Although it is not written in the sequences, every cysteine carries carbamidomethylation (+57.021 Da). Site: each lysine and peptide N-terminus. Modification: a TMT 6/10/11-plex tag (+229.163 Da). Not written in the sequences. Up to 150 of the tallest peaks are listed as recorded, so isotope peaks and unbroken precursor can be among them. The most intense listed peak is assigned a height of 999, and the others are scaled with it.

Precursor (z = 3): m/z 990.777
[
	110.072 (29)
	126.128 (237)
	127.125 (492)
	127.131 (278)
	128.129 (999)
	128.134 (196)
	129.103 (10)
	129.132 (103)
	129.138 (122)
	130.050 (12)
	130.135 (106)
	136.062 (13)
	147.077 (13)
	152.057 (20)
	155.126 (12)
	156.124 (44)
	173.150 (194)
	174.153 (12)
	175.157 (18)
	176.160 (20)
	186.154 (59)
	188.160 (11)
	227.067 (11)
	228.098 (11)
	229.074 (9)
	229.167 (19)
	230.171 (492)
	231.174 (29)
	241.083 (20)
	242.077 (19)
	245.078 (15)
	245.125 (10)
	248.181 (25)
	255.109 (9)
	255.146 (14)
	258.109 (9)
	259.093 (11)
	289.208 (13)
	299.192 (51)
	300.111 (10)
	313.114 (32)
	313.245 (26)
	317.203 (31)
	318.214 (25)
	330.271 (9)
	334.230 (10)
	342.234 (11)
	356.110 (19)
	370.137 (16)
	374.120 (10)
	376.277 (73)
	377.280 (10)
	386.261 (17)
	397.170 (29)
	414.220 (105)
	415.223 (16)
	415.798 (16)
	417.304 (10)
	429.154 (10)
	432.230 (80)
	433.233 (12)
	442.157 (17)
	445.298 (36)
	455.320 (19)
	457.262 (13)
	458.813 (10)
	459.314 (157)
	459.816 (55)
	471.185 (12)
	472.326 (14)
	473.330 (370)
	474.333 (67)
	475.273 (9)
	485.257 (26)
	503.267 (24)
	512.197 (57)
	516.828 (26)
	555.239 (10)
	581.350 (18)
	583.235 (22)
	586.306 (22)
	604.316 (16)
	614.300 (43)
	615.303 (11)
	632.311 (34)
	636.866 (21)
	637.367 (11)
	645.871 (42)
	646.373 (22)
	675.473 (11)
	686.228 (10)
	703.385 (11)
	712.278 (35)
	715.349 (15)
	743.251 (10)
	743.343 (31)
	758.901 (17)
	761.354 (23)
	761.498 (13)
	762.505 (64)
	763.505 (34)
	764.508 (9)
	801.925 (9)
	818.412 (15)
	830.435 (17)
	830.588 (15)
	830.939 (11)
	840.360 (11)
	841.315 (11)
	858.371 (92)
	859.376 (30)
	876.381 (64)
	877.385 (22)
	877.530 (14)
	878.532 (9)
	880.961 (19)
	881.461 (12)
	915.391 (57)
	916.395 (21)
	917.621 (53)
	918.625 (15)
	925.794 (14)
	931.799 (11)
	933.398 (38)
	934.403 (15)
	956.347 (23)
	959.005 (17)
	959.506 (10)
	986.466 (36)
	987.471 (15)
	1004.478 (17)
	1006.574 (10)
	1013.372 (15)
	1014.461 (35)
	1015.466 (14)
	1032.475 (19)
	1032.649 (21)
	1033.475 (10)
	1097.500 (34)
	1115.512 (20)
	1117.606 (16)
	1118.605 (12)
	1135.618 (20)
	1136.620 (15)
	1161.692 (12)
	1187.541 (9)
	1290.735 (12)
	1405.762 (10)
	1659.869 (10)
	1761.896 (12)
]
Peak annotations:
376.277,y1
473.330,y2
830.588,y3
415.798,y3^2
917.621,y4
459.314,y4^2
1032.649,y5
516.828,y5^2
1161.692,y6
581.350,y6^2
1290.735,y7
645.871,y7^2
1405.762,y8
703.385,y8^2
397.170,b1
512.197,b2
583.235,b3
712.278,b4
841.315,b5
956.347,b6
1013.372,b7
455.320,y2-H2O
636.866,y7-H2O^2
758.901,y9-NH3^2
801.925,y10-H3PO4^2
1659.869,y11-H3PO4
830.435,y11-H3PO4^2
880.961,y12-H3PO4^2
959.005,y14-H3PO4^2
414.220,b2-H3PO4
485.257,b3-H3PO4
614.300,b4-H3PO4
743.343,b5-H3PO4
858.371,b6-H3PO4
915.391,b7-H3PO4
1014.461,b8-H3PO4
1115.512,b9-H3PO4
555.239,a3
227.067,int(ED-H2O)
241.083,int(EE-H2O)
245.078,int(ED)
259.093,int(EE)
356.110,int(EED-H2O)
374.120,int(EED)
417.304,int(SK-CO)
445.298,int(SK)
230.171,tag ion
126.128,reporter
127.125,reporter
127.131,reporter
128.129,reporter
128.134,reporter
129.132,reporter
129.138,reporter
130.135,reporter
231.174,tag ion+i
377.280,y1+i
415.223,b2-H3PO4+i
459.816,y4^2+i
474.333,y2+i
615.303,b4-H3PO4+i
637.367,y7-H2O^2+i
646.373,y7^2+i
830.939,y11-H3PO4^2+i
859.376,b6-H3PO4+i
881.461,y12-H3PO4^2+i
916.395,b7-H3PO4+i
918.625,y4+i
959.506,y14-H3PO4^2+i
1015.466,b8-H3PO4+i
Top hit: S(ph)DAEEDGVTGS(ph)QDEEDSKPK
Match probability: 0.95
Mods: phosphorylation on S1 and phosphorylation on S11
Chemical formula: C107[13C]12H193N26[15N]3O54P2
Share of listed intensity explained: 74%
Cleavages seen: 15 of 19
Organism: Mus musculus
Observed mass: 2969.309 Da
Stretches of unproven order: V8-Q12

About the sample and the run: Source species: Mus musculus.